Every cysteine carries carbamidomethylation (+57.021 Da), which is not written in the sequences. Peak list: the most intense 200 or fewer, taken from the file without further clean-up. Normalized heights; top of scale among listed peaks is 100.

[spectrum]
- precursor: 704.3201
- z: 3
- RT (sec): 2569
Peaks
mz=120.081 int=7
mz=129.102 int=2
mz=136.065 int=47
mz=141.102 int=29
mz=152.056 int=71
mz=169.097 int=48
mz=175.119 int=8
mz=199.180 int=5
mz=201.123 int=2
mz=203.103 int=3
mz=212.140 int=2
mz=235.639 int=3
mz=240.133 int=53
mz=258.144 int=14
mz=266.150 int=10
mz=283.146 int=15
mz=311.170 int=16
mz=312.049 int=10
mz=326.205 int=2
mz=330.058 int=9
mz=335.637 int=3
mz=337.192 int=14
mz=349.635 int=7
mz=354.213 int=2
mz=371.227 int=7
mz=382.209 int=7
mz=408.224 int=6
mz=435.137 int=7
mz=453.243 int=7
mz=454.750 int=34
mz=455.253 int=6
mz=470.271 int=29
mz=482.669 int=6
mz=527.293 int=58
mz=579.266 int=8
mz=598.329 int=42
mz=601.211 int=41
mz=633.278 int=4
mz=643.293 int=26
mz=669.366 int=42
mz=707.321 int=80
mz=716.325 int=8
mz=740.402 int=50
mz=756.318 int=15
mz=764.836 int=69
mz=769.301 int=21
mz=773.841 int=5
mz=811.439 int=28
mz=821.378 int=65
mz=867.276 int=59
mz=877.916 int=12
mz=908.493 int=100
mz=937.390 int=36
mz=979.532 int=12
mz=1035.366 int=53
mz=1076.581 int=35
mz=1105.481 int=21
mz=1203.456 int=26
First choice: [Gln->pyro-Glu]-QRS[Phospho]PS[Phospho]PAPAPAPAAAAGPPTR, 99%
Modified residues: cyclisation to pyroglutamate on the N-terminus, phosphorylation on S3 and phosphorylation on S5
Theoretical neutral mass: 2109.9398 Da
Bonds covered: 13 of 20
From protein: Splicing factor, arginine/serine-rich 19 (SCAF1, Q9H7N4)
Position in protein: 496-516
Observed mass: 2109.938 Da
Order not fixed by the main ion series: Q1-S3, P4-A7, P18-T20
Fragment annotation: 141.102 internal PA-CO | 169.097 internal PA | 175.119 y1 | 235.639 y4^2 | 240.133 internal APA | 266.150 internal PAP | 311.170 internal APAA | 349.635 b6-H3PO4^2 | 382.209 internal PAAAA | 408.224 internal PAPAA | 435.137 b3 | 453.243 y4-NH3 | 454.750 y10^2 | 455.253 y10^2 M+1 | 470.271 y4 | 482.669 b8^2 | 527.293 y5 | 598.329 y6 | 601.211 b5-H3PO4 | 669.366 y7 | 740.402 y8 | 769.301 b7-H3PO4 | 811.439 y9 | 867.276 b7 | 908.493 y10 | 937.390 b9-H3PO4 | 979.532 y11 | 1035.366 b9 | 1076.581 y12 | 1105.481 b11-H3PO4 | 1203.456 b11

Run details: The origin of the sample is Homo sapiens. Conditions of this sample: material: cancer cell line. enzyme=trypsin. Acquired on Q Exactive Plus.